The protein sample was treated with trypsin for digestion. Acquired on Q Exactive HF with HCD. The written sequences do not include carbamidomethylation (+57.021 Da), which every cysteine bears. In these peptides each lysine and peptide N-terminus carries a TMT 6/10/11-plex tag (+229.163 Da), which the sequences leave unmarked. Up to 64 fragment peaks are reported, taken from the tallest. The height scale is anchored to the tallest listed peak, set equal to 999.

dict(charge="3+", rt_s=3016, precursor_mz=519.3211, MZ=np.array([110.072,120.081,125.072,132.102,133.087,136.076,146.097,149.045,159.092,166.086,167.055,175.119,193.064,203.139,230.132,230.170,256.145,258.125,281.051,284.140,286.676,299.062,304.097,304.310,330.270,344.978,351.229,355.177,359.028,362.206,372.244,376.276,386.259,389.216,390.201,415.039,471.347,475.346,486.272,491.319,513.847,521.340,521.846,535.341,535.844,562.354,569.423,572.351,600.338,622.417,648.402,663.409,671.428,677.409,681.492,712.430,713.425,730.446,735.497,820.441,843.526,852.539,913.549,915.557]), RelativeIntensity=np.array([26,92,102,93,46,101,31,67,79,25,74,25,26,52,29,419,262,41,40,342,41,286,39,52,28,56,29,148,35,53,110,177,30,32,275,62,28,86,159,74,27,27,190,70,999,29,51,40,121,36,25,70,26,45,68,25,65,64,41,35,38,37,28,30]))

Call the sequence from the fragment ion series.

A neutral mass of 1554.941 Da follows from the precursor at m/z 519.3211 with charge 3+.

The y series goes from the C-terminus, and its starting value is water plus a proton (19.018):
y1 132.102: +113.084 = L/I
y2 203.139: +71.037 = A
y3 389.216: +186.077 = W
y4 486.272: +97.056 = P
y5 843.526: +357.254 = K(+229.16)
Delta mass, final y ion to intact peptide (MH+): 712.42 = a gap (residues unknown)

b series | from N-terminus | start H+ (1.007):
b1 390.201: +389.194 = C(+57.02) with the terminal +229.16
b3 600.338: +210.137 = a gap that could be L/I + P
b4 713.425: +113.087 = L/I

That gives C{210.137}LKPWAL; these steps do not settle the rest. L stands for leucine or isoleucine, which have the same mass.

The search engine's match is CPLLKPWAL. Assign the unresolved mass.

PL accounts for the 210.137 gap (calc. 210.137).
Whole peptide: calculated 1554.936 Da, measured 1554.941.

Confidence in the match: 0.99
Peaks accounted for: 132.102 (y1) | 159.092 (imm W) | 203.139 (y2) | 230.170 (tag ion) | 355.177 (PWA internal) | 362.206 (a1) | 389.216 (y3) | 390.201 (b1) | 486.272 (y4) | 535.844 (b5 2+) | 600.338 (b3) | 677.409 (b7 2+) | 712.430 (KPWA internal) | 713.425 (b4) | 843.526 (y5)